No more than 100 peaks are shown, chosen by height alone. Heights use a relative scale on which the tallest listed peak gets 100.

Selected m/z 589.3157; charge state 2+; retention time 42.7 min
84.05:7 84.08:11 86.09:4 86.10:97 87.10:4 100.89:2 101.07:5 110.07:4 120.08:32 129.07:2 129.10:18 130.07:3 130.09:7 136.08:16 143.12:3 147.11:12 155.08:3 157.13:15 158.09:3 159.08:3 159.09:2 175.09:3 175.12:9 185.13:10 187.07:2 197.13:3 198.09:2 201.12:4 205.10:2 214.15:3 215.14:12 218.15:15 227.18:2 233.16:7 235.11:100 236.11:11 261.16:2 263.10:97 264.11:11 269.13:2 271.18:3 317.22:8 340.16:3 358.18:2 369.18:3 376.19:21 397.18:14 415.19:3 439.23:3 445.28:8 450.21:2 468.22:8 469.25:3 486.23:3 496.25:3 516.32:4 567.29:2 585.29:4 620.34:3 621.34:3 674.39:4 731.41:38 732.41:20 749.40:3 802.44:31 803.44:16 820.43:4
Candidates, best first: {"DFLAGGTAGAVAK": 0.99}
Modified residues: none | Calculated mass: 1176.6139 Da | Explained intensity: 80% | Cleavages seen: 9 of 12 | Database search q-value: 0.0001 | Protein match: ADP/ATP translocase (PANT1444_LOCUS9932, A0A7S0HHP4) | Residues: 59-71 | Protein's organism: Phaeocystis antarctica | Observed mass: 1176.617 Da
Fragment annotation: a2 (235.11); immonium L/I (86.10); b2 (263.10); y9 (731.41); immonium F (120.08); y10 (802.44); b3 (376.19); y9 isotope (732.41); y1-18 (129.10); y10 isotope (803.44); internal-LA-28 (157.13); y2 (218.15); y1 (147.11); immonium K-17 (84.08); a2 isotope (236.11); b2 isotope (264.11); internal-LA (185.13); y5 (445.28); y3 (317.22); y1-17 (130.09); internal-FL-28 (233.16); internal-AG-28 (101.07); y8 (674.39); y2-17 (201.12); y6 (516.32); immonium L/I isotope (87.10); internal-GT (159.08); b5-18 (486.23); internal-FL (261.16); b3-18 (358.18); internal-AG (129.07)

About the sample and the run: Source species: Phaeocystis antarctica. Enzyme used for proteolysis: trypsin. The mass spectrometer was Q Exactive.